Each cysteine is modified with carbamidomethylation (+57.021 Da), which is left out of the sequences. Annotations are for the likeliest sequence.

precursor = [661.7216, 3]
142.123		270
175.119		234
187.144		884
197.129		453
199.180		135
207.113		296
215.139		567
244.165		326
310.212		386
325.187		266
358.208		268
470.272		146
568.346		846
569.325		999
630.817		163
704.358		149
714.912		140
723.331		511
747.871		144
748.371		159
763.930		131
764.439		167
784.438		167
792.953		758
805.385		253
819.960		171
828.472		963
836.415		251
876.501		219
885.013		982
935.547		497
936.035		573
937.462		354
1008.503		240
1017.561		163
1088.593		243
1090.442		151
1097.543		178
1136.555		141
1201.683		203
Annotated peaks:
187.144  a2
197.129  b2-H2O
215.139  b2
244.165  y2
310.212  b3-H2O
325.187  internal-PIN
358.208  y3
568.346  y5
714.912  y12++
764.439  y13++
784.438  y14-NH3++
792.953  y14++
819.960  y15-NH3++
828.472  y15++
876.501  y16-NH3++
885.013  y16++
Peptide call: ITLAGVLRPDNHKPINPK [confident, 99%]
Modifications: none
Calculated mass: 1982.1425 Da
Matched intensity: 53%
Bond coverage: 8 of 17
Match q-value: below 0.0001
Protein's organism: Frankia alni
Measured neutral mass: 1982.143 Da
Residues whose order the peaks leave open: I1-T2, L7-K13, P14-I15, P17-K18

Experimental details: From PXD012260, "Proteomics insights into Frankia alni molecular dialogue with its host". In terms of species, the sample is from Frankia alni ACN14a. Conditions of this sample: strain: ACN14a. Cleavage enzyme: trypsin. The experiment used Q Exactive as its mass spectrometer.